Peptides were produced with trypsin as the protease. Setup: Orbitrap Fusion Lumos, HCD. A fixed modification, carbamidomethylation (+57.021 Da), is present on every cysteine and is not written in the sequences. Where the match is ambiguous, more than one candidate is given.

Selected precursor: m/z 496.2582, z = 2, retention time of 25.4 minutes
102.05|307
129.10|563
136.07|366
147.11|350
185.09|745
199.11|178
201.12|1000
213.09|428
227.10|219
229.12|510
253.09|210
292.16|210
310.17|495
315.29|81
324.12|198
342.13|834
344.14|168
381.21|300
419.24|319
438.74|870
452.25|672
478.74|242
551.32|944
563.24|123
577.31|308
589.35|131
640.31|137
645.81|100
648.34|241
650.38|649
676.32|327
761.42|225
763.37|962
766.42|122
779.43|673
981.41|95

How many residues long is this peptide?
Number of residues: 9.

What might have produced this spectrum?
DPEVVAAYK - 0.99

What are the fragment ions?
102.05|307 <immonium E>
129.10|563 <y1-H2O+>
136.07|366 <immonium Y>
147.11|350 <y1+>
185.09|745 <a2+>
199.11|178 <internal PE-CO>
201.12|1000 <internal EV-CO>
213.09|428 <b2+>
227.10|219 <internal PE>
229.12|510 <internal EV>
253.09|210 <?>
292.16|210 <y2-H2O+>
310.17|495 <y2+>
315.29|81 <?>
324.12|198 <b3-H2O+>
342.13|834 <b3+>
344.14|168 <?>
381.21|300 <y3+>
419.24|319 <?>
438.74|870 <y8++>
452.25|672 <y4+>
478.74|242 <?>
551.32|944 <y5+>
563.24|123 <?>
577.31|308 <?>
589.35|131 <?>
640.31|137 <?>
645.81|100 <?>
648.34|241 <?>
650.38|649 <y6+>
676.32|327 <?>
761.42|225 <y7-H2O+>
763.37|962 <?>
766.42|122 <?>
779.43|673 <y7+>
981.41|95 <?>

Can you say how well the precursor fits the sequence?
Calculated m/z 496.2584 implies an error of -0.4 ppm.

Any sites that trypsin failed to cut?
None were missed.

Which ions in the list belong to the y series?
y1, y2, y3, y4, y5, y6, y7 and y8.

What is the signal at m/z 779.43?
For m/z 779.43, the assignment is y7+: the last 7 residues (EVVAAYK), charge 1+.